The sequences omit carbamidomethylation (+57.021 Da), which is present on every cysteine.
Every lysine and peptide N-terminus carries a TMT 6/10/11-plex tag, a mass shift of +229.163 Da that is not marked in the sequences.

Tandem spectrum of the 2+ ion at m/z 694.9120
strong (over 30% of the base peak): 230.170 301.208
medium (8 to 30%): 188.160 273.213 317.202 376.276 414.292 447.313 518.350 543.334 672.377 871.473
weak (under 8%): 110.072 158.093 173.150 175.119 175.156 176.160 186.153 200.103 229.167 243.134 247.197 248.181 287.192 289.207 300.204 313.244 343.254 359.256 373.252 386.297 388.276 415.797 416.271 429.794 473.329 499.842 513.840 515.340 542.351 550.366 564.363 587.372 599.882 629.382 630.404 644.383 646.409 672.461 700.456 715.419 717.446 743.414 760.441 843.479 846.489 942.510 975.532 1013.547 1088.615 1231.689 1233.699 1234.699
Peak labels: {"y1 +K": 376.276, "y2 +A": 447.313, "y3 +A": 518.350, "y4 +Q": 646.409, "y5 +A": 717.446, "y6 +E": 846.489, "y7 +E": 975.532, "y8 +L": 1088.615, "b1 +A": 301.208, "b2 +L": 414.292, "b3 +E": 543.334, "b4 +E": 672.377, "b5 +A": 743.414, "b6 +Q": 871.473, "b7 +A": 942.510, "b8 +A": 1013.547, "y4-NH3": 629.382, "a1": 273.213, "a2": 386.297, "a3": 515.340, "a4": 644.383, "a5": 715.419, "a6": 843.479, "internal AQ": 200.103, "internal LE": 243.134, "tag ion": 230.170}
Peptide matches:
#1 ALEEAQAAK (firm)
Chemical formula: C55[13C]8H107N13[15N]2O19
Mass error: +1.3 ppm
Source protein: Uncharacterized protein (EMIHUDRAFT_253497, R1F897)
Location: 50-58
Species: Emiliania huxleyi
Residues whose order the peaks leave open: none

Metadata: Biological source: Emiliania huxleyi. The enzyme used for digestion was trypsin. Which instrument and fragmentation? Q Exactive HF and HCD.